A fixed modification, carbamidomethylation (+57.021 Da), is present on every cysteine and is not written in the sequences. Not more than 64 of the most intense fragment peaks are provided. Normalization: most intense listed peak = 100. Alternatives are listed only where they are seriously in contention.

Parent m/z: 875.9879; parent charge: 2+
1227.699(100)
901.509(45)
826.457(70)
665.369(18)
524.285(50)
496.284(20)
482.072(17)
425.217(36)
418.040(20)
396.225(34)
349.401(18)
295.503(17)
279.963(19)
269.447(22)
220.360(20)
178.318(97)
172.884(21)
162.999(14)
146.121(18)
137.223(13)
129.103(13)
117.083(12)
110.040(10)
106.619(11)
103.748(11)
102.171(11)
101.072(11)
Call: VPQAQPTKPALKSEEK, 0.90
Modifications: none | Elemental formula: C77H131N21O25 | Bond coverage: 4 of 15 | Observed mass: 1749.961 Da | Residues the ladder does not order: P2-A4, P6-K8, P9-K16
Annotation: y8 = 901.509 | y11 = 1227.699 | y15 2+ = 826.457 | b4 = 396.225 | b5 = 524.285 | y1-H2O = 129.103 | PQAQ internal = 425.217 | Q immonium = 101.072

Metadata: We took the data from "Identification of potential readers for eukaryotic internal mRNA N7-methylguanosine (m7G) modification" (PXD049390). The analysed material came from Homo sapiens. The sample: strain: HepG2; material: cell lysate; extract: biotinylated RNA probe streptavidin pull-down; fraction: gel band 05. Protease used: trypsin. Measured on Orbitrap Fusion Lumos.